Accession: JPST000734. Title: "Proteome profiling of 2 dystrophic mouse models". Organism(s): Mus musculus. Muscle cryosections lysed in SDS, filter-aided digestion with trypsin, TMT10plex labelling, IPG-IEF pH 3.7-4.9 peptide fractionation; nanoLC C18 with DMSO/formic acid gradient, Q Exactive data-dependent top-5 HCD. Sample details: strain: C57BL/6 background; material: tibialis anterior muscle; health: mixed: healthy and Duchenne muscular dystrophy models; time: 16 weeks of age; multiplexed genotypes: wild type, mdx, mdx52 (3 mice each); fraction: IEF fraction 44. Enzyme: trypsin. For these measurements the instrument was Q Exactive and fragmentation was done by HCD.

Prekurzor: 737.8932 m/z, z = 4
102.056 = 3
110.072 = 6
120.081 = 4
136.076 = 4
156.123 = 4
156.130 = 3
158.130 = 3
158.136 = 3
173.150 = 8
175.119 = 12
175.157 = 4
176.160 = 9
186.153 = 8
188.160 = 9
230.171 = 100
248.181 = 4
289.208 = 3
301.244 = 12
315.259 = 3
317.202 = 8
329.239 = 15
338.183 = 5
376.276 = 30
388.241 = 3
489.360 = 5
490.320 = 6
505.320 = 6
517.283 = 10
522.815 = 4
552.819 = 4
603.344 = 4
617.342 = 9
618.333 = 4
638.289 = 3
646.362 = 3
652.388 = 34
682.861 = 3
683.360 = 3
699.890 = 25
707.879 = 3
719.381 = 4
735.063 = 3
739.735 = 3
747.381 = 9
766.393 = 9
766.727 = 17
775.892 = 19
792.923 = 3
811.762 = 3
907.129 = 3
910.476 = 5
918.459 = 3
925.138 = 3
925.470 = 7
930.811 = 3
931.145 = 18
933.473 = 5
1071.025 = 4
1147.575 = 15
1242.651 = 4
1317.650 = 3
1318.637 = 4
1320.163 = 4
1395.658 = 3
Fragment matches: immonium E 102.056, immonium F 120.081, whole tag 230.171, a1 289.208, b1 317.202, y1 376.276, b2 388.241, y2 505.320, b3 517.283, b6(2+) 552.819, b7(2+) 617.342, b4 618.333, y3 652.388, b8(2+) 682.861, b8(2+) iso1 683.360, y7(2+) 699.890, b14(3+) 766.393, b14(3+) iso1 766.727, b10(2+) 775.892, y9(2+) 792.923, y5 910.476
Sequences that fit:
#1 [TMT6plex]-SAETEK[TMT6plex]EMAN[Deamidated]MK[TMT6plex]EEFEK[TMT6plex] (secure, 98%)
Molecular formula: C116[13C]16H214N24[15N]4O42S2
Calculated monoisotopic mass: 2947.5330 Da
Precursor error: +3.6 ppm
Bonds covered: 12 of 16
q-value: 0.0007
Protein match: Myosin-1 (Myh1, Q5SX40)
Organism: Mus musculus